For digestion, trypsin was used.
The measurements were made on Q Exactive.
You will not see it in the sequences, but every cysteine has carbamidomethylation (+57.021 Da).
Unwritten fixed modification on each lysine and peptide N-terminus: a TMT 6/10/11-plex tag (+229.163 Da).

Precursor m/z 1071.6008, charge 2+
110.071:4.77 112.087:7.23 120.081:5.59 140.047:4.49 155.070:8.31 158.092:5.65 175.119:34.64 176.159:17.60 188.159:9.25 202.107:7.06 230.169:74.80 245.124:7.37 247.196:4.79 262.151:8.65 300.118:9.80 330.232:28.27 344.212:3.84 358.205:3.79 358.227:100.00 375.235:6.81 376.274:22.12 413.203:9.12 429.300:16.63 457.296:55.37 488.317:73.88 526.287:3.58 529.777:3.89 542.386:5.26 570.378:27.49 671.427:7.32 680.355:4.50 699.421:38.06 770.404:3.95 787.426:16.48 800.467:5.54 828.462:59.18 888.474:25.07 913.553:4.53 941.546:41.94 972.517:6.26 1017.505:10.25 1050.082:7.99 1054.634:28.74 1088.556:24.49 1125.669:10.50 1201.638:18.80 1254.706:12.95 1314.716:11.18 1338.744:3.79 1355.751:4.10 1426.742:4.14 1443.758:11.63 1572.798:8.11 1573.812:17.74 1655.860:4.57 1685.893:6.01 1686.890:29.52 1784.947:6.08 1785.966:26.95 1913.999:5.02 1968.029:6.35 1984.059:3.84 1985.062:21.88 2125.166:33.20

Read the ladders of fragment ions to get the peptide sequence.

Neutral mass 2141.187 Da (precursor m/z 1071.6008, 2+).

From the C-terminus, the y series, with water plus one proton (19.018) as its origin:
y1 175.119: +156.101 = R
y2 262.151: +87.032 = S
y3 375.235: +113.084 = L/I
y4 488.317: +113.082 = L/I
y ion 787.426: +299.109 = a stretch of undetermined residues
y ion 888.474: +101.048 = T
y ion 1017.505: +129.031 = E
y ion 1088.556: +71.051 = A
y ion 1201.638: +113.082 = L/I
y ion 1314.716: +113.078 = L/I
y ion 1443.758: +129.042 = E
y ion 1572.798: +129.040 = E
y ion 1685.893: +113.095 = L/I
y ion 1784.947: +99.054 = V
From the final y ion to the whole peptide (MH+): 357.25 = Q with the terminal +229.16

b series, reading in from the N-terminus, initial value a proton (1.007):
b1 358.227: +357.220 = Q with the terminal +229.16
b2 457.296: +99.069 = V
b3 570.378: +113.082 = L/I
b4 699.421: +129.043 = E
b5 828.462: +129.041 = E
b6 941.546: +113.084 = L/I
b7 1054.634: +113.088 = L/I
b8 1125.669: +71.035 = A
b9 1254.706: +129.037 = E
b10 1355.751: +101.045 = T

Putting the steps together: QVLEELLAET{299.109}LLSR. This is not a full sequence. L = Leu or Ile.

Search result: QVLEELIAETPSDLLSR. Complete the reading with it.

Gap 299.109 -> PSD (299.112)
Whole peptide: calculated 2141.178 Da, measured 2141.187.

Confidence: 99%
Peak identities: 175.119: y1+ | 262.151: y2+ | 375.235: y3+ | 488.317: y4+ | 787.426: y7+ | 888.474: y8+ | 1017.505: y9+ | 1088.556: y10+ | 1201.638: y11+ | 1314.716: y12+ | 1443.758: y13+ | 1572.798: y14+ | 1685.893: y15+ | 1784.947: y16+ | 358.227: b1+ | 457.296: b2+ | 570.378: b3+ | 699.421: b4+ | 828.462: b5+ | 941.546: b6+ | 1054.634: b7+ | 1125.669: b8+ | 1254.706: b9+ | 1355.751: b10+ | 158.092: y1-NH3+ | 245.124: y2-NH3+ | 358.205: y3-NH3+ | 770.404: y7-NH3+ | 1426.742: y13-NH3+ | 1338.744: b10-NH3+ | 330.232: a1+ | 429.300: a2+ | 542.386: a3+ | 671.427: a4+ | 800.467: a5+ | 913.553: a6+ | 300.118: internal PSD | 413.203: internal PSDL | 526.287: internal PSDLL | 112.087: imm(R-NH3) | 230.169: whole tag